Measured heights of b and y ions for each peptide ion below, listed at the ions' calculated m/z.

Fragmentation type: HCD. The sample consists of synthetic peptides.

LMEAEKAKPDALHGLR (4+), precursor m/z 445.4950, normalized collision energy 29
175.119, 8 = y1
241.645, 23 = y4(2+)
245.132, 10 = b2
298.187, 4 = y5(2+)
333.706, 12 = y6(2+)
345.224, 23 = y3
402.575, 4 = y11(3+)
439.746, 33 = y8(2+)
445.589, 8 = y12(3+)
469.269, 33 = y13(3+)
482.283, 33 = y4
503.793, 10 = y9(2+)
512.283, 98 = y14(3+)
539.312, 12 = y10(2+)
555.963, 100 = y15(3+)
557.284, 2 = b10(2+)
595.367, 6 = y5
603.359, 19 = y11(2+)
666.405, 10 = y6
667.881, 8 = y12(2+)
703.399, 23 = y13(2+)
767.920, 10 = y14(2+)
781.432, 4 = y7
878.484, 19 = y8

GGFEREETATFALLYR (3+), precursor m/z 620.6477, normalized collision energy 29
175.119, 10 = y1
262.119, 1 = b3
282.679, 3 = y4(2+)
338.182, 26 = y2
391.732, 6 = y6(2+)
403.177, 2 = b7(2+)
442.255, 2 = y7(2+)
451.266, 48 = y3
453.701, 6 = b8(2+)
489.220, 8 = b9(2+)
539.744, 11 = b10(2+)
547.262, 4 = b5
564.350, 74 = y4
592.819, 2 = y10(2+)
613.278, 6 = b11(2+)
635.388, 100 = y5
648.796, 6 = b12(2+)
676.305, 4 = b6
705.338, 2 = b13(2+)
735.391, 3 = y12(2+)
782.456, 55 = y6
799.912, 5 = y13(2+)
805.348, 17 = b7
873.446, 4 = y14(2+)
883.504, 35 = y7
906.395, 15 = b8
954.541, 8 = y8
977.432, 26 = b9
1055.588, 3 = y9
1078.480, 21 = b10
1225.548, 3 = b11
1296.585, 6 = b12
1409.670, 2 = b13

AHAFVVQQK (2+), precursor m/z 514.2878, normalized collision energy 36
147.113, 9 = y1
209.103, 100 = b2
275.171, 10 = y2
280.140, 30 = b3
403.230, 7 = y3
427.209, 10 = b4
478.769, 9 = y8(2+)
502.298, 13 = y4
526.277, 16 = b5
601.367, 6 = y5
625.346, 8 = b6
748.435, 11 = y6
753.404, 2 = b7
819.472, 19 = y7

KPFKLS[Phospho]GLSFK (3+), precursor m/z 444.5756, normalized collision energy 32
147.113, 100 = y1
226.155, 11 = b2
294.181, 46 = y2
373.223, 49 = b3
381.213, 57 = y3
480.252, 20 = y8(2+)
494.297, 9 = y4
501.318, 9 = b4
551.319, 43 = y5
593.307, 6 = b10(2+)
602.312, 71 = y10(2+)
718.317, 20 = y6
831.401, 6 = y7
959.496, 31 = y8
1106.565, 9 = y9

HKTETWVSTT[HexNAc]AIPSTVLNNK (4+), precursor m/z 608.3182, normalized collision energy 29
147.113, 1 = y1
261.156, 1 = y2
375.199, 5 = y3
436.745, 35 = y8(2+)
441.727, 4 = b7(2+)
485.243, 1 = b8(2+)
488.283, 8 = y4
535.767, 3 = b9(2+)
587.351, 2 = y5
615.307, 1 = b15(3+)
688.399, 5 = y6
731.393, 3 = y12(2+)
775.431, 5 = y7
872.484, 100 = y8
882.447, 5 = b7
969.479, 1 = b8
985.568, 8 = y9
1056.605, 6 = y10
1070.526, 1 = b9

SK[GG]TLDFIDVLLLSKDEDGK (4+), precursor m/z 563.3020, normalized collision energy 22
204.134, 2 = y2
330.177, 4 = b2
403.706, 4 = b6(2+)
431.225, 2 = b3
444.573, 1 = y12(3+)
460.248, 4 = b7(2+)
482.268, 7 = y13(3+)
502.767, 5 = y9(2+)
517.761, 2 = b8(2+)
531.291, 5 = y14(3+)
544.309, 2 = b4
559.309, 12 = y10(2+)
563.231, 3 = y5
608.843, 12 = y11(2+)
659.336, 11 = b5
666.356, 100 = y12(2+)
722.898, 19 = y13(2+)
778.358, 2 = y7
796.432, 6 = y14(2+)
806.404, 35 = b6
853.946, 6 = y15(2+)
891.442, 2 = y8
919.488, 1 = b7
1034.515, 2 = b8

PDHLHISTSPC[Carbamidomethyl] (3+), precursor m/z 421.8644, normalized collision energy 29
179.048, 80 = y1
213.087, 8 = b2
276.101, 100 = y2
300.648, 18 = b5(2+)
350.146, 9 = b3
357.190, 25 = b6(2+)
363.133, 1 = y3
400.706, 32 = b7(2+)
451.230, 17 = b8(2+)
463.230, 13 = b4
494.746, 29 = b9(2+)
600.289, 41 = b5
713.373, 19 = b6
800.405, 9 = b7
901.453, 2 = b8
988.485, 5 = b9

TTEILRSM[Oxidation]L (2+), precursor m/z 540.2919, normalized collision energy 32
132.102, 3 = y1
203.103, 45 = b2
279.137, 2 = y2
332.145, 16 = b3
366.169, 4 = y3
445.229, 4 = b4
522.270, 28 = y4
635.354, 68 = y5
714.414, 6 = b6
748.439, 65 = y6
801.446, 3 = b7
877.481, 100 = y7
948.482, 3 = b8
978.529, 8 = y8

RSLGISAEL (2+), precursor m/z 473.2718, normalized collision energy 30
132.102, 65 = y1
244.140, 7 = b2
261.145, 8 = y2
307.685, 4 = b6(2+)
343.203, 2 = b7(2+)
357.224, 2 = b3
407.725, 4 = b8(2+)
414.246, 8 = b4
419.214, 4 = y4
527.330, 39 = b5
614.362, 33 = b6
685.399, 74 = b7
814.442, 100 = b8

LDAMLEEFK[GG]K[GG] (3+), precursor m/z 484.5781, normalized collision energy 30
229.118, 83 = b2
261.156, 70 = y1
300.155, 80 = b3
325.685, 6 = y3(2+)
390.206, 16 = y4(2+)
431.196, 53 = b4
503.294, 100 = y2
511.269, 5 = y6(2+)
544.280, 15 = b5
576.790, 3 = y7(2+)
612.308, 2 = y8(2+)
650.362, 71 = y3
673.323, 9 = b6
779.405, 38 = y4
802.365, 6 = b7
908.447, 40 = y5
1021.531, 27 = y6
1152.572, 3 = y7

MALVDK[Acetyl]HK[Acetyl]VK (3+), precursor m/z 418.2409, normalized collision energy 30
147.113, 41 = y1
203.085, 31 = b2
246.181, 21 = y2
277.176, 7 = y4(2+)
316.169, 7 = b3
362.229, 48 = y5(2+)
416.287, 34 = y3
419.743, 49 = y6(2+)
469.277, 100 = y7(2+)
525.819, 71 = y8(2+)
553.346, 44 = y4
561.338, 70 = y9(2+)
723.451, 31 = y5
838.478, 96 = y6
937.547, 47 = y7

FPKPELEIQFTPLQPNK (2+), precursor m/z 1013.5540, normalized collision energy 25
245.128, 11 = b2
358.208, 89 = y3
373.223, 56 = b3
696.404, 44 = y6
891.493, 100 = y15(2+)
940.020, 22 = y16(2+)
940.501, 22 = b16(2+)
954.529, 11 = b8
1330.704, 22 = b11
1653.885, 44 = y14
1668.900, 33 = b14